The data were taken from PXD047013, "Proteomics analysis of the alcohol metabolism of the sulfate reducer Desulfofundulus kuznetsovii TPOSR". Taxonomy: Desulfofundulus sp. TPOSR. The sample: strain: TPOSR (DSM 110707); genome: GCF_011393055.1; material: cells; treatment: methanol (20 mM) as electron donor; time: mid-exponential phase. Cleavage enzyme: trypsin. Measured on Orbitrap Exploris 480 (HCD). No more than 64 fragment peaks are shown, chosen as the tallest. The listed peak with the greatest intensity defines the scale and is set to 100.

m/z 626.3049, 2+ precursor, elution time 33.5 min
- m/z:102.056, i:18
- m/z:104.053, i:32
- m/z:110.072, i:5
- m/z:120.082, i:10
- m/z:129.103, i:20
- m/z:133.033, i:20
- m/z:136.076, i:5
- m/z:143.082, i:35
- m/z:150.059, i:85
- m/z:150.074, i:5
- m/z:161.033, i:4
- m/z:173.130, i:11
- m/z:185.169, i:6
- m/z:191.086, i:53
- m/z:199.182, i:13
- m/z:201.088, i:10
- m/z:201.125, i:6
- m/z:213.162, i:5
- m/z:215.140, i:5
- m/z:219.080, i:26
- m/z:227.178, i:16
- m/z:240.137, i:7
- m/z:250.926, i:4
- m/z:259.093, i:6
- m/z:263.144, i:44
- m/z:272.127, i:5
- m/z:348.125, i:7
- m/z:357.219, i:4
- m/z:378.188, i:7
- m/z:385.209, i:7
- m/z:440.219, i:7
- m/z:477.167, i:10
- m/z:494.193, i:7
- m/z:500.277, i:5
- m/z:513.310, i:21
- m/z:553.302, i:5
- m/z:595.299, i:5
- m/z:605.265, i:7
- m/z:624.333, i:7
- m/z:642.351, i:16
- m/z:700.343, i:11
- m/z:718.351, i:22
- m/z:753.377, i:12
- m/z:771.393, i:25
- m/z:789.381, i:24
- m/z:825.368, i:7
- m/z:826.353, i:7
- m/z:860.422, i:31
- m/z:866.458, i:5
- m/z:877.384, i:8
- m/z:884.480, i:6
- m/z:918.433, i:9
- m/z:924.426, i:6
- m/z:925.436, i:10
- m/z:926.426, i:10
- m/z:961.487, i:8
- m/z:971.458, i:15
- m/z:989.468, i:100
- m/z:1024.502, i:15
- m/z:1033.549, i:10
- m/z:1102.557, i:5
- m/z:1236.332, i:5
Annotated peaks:
102.056 E immonium
104.053 M immonium
143.082 int. AA
150.059 y1
191.086 a2
201.088 int. AE
219.080 b2
259.093 int. EE
263.144 y2
272.127 int. AAE
348.125 b3
385.209 int. LAAE
477.167 b4
500.277 int. EEKL
605.265 b5
700.343 b6-H2O
718.351 b6
789.381 b7
860.422 b8
971.458 b9-H2O
989.468 b9
1102.557 b10
Candidates: {"SMEEKLAAEIM": "99%"}
Formula: C52H90N12O19S2
Calculated mass: 1250.5887 Da
Precursor error: +5.3 ppm
Matched intensity: 61%
Cleavage: one end was not made by the enzyme
Residues the ladder does not order: S1-M2